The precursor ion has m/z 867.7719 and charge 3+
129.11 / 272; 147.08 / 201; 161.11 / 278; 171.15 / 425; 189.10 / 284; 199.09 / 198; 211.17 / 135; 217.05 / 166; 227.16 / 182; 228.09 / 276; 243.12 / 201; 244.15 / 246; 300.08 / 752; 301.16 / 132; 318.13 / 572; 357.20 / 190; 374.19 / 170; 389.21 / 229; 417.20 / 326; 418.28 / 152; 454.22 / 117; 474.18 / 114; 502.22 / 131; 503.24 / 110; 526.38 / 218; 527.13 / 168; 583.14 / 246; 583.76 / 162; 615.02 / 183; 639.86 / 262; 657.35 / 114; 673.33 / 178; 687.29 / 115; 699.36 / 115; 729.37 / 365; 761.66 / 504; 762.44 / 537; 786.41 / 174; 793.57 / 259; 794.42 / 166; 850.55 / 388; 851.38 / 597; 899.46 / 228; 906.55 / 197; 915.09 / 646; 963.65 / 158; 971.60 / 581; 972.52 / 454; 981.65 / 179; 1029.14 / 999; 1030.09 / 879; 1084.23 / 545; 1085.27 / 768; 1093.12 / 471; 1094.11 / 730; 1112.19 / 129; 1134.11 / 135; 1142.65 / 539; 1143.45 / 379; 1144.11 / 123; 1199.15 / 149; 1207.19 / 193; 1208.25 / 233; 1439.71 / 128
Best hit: TSEVQDLQDEVERETINLQNLK
Posterior probability: 99%
Also possible: none in contention
Modified residues: none | Chemical formula: C108H181N31O43 | Calculated monoisotopic mass: 2600.2930 Da | Measured neutral mass: 2600.294 Da
Annotated peaks: 129.11 = y1-H2O, 147.08 = y1, 161.11 = a2, 171.15 = b2-H2O, 189.10 = b2, 243.12 = y2-NH3, 300.08 = b3-H2O, 318.13 = b3, 357.20 = y3-NH3, 374.19 = y3, 389.21 = a4, 417.20 = b4, 502.22 = y4, 615.02 = y10(2+), 687.29 = b12(2+), 729.37 = y6, 762.44 = y19(3+), 793.57 = y13(2+), 851.38 = y14(2+), 915.09 = y15(2+), 971.60 = y16(2+), 1029.14 = y17(2+), 1093.12 = y18(2+), 1142.65 = y19(2+), 1207.19 = y20(2+)

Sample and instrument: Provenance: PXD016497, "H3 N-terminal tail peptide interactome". Source species: Xenopus laevis. Sample details: material: egg extract; extract: biotinylated H3.3 N-terminal tail peptide pull-down, streptavidin beads. Proteolysis: trypsin. How were the spectra acquired? On Orbitrap Fusion, using HCD. Fragments were measured at unit resolution, so match them within 0.5 m/z.